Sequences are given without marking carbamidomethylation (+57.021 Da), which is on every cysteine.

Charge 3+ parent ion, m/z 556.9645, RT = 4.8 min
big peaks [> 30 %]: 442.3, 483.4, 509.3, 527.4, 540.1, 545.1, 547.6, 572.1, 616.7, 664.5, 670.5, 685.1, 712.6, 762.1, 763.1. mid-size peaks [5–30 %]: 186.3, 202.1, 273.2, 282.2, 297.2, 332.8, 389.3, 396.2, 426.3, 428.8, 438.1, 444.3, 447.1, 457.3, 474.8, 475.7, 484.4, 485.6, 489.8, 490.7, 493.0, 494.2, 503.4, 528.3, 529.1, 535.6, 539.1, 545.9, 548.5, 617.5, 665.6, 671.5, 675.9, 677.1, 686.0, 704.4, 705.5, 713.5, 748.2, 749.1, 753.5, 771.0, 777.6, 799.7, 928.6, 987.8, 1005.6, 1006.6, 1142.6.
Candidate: SGGVHHESTIHPLAVK
Confidence: 99%
PTMs: none; Calculated mass: 1667.8744 Da; Error: -1.6 ppm; Share of listed intensity explained: 57%; Cleavages seen: 12 of 15
Fragment annotation:
* 527.4 = y5
* 762.1 = b15(2+)
* 712.6 = b14(2+)
* 685.1 = y12(2+)
* 616.7 = y11(2+)
* 572.1 = b11(2+)
* 547.6 = y10(2+)
* 509.3 = y5-18 or y14(3+)
* 483.4 = y9(2+)
* 664.5 = y6
* 438.1 = b5
* 528.3 = y5 iso1
* 457.3 = y12(3+)
* 677.1 = b13(2+)
* 332.8 = y6(2+)
* 704.4 = b7
* 447.1 = b9(2+)
* 665.6 = y6 iso1
* 503.4 = b10(2+)
* 1005.6 = b10
* 389.3 = y7(2+)
* 777.6 = y7
* 675.9 = y12-18(2+)
* 1142.6 = b11
* 705.5 = b7 iso1
* 273.2 = a4
* 202.1 = b3
* 396.2 = b8(2+)

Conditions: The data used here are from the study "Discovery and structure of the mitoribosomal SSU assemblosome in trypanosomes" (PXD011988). Sample source (organism): Trypanosoma brucei brucei TREU927. Sample conditions: strain: TREU927; material: affinity-purified mitoribosomal small subunit assembly intermediate. The digesting enzyme was trypsin. MS/MS acquired on LTQ Orbitrap Elite. Fragment tolerance: 0.5 m/z.